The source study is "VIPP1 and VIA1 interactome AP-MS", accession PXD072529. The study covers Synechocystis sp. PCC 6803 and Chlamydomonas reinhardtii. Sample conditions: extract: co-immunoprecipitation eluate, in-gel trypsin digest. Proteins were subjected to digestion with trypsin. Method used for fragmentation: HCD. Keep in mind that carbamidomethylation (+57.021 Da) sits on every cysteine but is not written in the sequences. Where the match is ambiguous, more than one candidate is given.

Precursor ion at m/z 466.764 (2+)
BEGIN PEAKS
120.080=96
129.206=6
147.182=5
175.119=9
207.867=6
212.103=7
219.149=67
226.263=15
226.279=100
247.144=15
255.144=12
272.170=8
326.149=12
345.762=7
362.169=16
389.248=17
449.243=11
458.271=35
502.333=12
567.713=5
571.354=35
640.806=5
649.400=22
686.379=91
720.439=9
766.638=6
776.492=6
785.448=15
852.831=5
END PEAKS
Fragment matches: {"175.119": "y1 +R", "272.170": "y2 +P", "458.271": "y4 +SV", "571.354": "y5 +I", "686.379": "y6 +D", "785.448": "y7 +V", "247.144": "b2 +FV", "362.169": "b3 +D", "255.144": "y2-NH3", "219.149": "a2", "120.080": "F immonium"}
Likeliest peptide: FVDISVPR, probability 99%
Modifications: none
Theoretical neutral mass: 931.5127 Da
Cleavages seen: 6 of 7
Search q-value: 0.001
Measured neutral mass: 931.513 Da